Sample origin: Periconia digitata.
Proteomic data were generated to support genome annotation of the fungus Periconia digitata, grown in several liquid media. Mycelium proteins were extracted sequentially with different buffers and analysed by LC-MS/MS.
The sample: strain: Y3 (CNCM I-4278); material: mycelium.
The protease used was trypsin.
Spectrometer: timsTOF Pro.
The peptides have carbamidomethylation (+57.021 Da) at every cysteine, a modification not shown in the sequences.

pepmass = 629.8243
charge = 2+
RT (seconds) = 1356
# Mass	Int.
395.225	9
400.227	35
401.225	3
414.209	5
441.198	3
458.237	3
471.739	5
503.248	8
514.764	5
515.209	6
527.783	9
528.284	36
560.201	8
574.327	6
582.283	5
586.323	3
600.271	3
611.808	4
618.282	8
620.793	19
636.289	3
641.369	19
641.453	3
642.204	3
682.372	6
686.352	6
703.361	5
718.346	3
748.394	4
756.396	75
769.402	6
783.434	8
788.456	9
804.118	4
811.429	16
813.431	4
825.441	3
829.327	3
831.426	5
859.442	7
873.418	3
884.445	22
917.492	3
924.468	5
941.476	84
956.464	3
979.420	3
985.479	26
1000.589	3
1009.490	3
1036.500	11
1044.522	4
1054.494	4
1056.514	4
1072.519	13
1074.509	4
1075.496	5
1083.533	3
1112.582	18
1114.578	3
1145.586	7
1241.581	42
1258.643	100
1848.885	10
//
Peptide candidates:
  FGIGQDIQPQR, probability 0.99
Mods: none
Calculated mass: 1257.6466 Da
Explained intensity: 52%
Bonds covered: 8 of 10
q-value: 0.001
Protein: 60S ribosomal protein L8 (PDIGIT_LOCUS3758, A0A9W4U784)
Residues: 43-53
Neutral mass: 1257.634 Da
Peptide ends: one end was not made by the enzyme
What each peak is: 400.227 y3, 528.284 y4, 641.369 y5, 756.396 y6, 884.445 y7, 941.476 y8, 527.783 y9^2+, 618.282 b6, 956.464 b9, 600.271 b6-18, 1258.643 prec